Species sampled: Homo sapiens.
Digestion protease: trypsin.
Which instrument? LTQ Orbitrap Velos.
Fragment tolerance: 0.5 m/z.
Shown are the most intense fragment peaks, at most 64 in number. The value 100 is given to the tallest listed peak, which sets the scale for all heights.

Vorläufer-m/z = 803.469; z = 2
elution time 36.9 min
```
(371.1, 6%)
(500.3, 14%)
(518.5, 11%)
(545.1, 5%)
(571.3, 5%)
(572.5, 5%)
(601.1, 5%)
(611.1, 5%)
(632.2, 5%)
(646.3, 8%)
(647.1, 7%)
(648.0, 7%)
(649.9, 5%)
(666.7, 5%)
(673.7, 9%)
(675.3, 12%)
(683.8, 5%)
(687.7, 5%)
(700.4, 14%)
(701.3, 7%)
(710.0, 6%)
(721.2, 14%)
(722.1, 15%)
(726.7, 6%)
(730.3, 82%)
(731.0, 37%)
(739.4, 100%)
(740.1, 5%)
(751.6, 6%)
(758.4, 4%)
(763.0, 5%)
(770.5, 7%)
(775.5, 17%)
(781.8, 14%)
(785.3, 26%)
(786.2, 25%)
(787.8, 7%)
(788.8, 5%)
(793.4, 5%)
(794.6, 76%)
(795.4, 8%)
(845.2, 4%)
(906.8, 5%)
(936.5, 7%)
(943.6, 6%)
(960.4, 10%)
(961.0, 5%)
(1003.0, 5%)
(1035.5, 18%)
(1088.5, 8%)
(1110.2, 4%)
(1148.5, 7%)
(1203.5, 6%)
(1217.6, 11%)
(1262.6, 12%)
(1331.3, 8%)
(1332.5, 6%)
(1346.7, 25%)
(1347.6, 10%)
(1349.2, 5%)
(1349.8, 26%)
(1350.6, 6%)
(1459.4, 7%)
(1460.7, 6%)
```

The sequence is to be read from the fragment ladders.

A neutral mass of 1604.923 Da follows from the precursor at m/z 803.469 with charge 2+.

Here is the y series, read from the C-terminus and starting from water plus a proton (19.018):
y ion 646.3: +627.3 = a gap that this step does not resolve
y ion 793.4: +147.1 = F
y ion 1035.5: +242.1 = a mass that would fit E + L/I, or K/Q + N
y ion 1148.5: +113.0 = L/I
y ion 1262.6: +114.1 = N
y ion 1349.8: +87.2 = S
Subtracting the last y ion from MH+: 256.1 = maybe K/Q + K/Q

Series: b; read from: N-terminus; start: a proton (1.007):
b ion 571.3: +570.3 = a gap that this step does not resolve
b ion 700.4: +129.1 = E
b ion 960.4: +260.0 = a mass that would fit E + M, or F + L/I, or L/I + M(+15.99), or P + Y
b ion 1088.5: +128.1 = K/Q
b ion 1217.6: +129.1 = E
b ion 1346.7: +129.1 = E
How far from the last b ion to MH+ minus water? 241.2 = a mass that would fit K/Q + L/I

Between the cleavages of b 700.4 and y 793.4, by the precursor mass: 113.1 = L/I

What the steps support is <gap 256.1>SNLELF(K/Q)EE<gap 241.2>; they leave the rest open. Read L as L or I.

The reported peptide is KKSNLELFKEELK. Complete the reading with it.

256.1 Da is KK, whose residues add up to 256.190.
241.2 Da is LK, whose residues add up to 241.179.
The peptide's calculated mass is 1604.914 Da.

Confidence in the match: 99%
Ions assigned: 646.3 [y5], 793.4 [y6], 1035.5 [y8], 1148.5 [y9], 1262.6 [y10], 1349.8 [y11], 675.3 [y11 2+], 739.4 [y12 2+], 571.3 [b5], 700.4 [b6], 960.4 [b8], 1088.5 [b9], 1217.6 [b10], 1346.7 [b11], 371.1 [y3-H2O], 500.3 [y4-H2O], 775.5 [y6-H2O], 1460.7 [y12-NH3], 943.6 [b8-NH3], 785.3 [a7], 518.5 [y8 2+ or y4], 730.3 [b12 2+ or y12-H2O 2+], 794.6 [prec-H2O 2+], 701.3 [b6 M+1], 1347.6 [b11 M+1]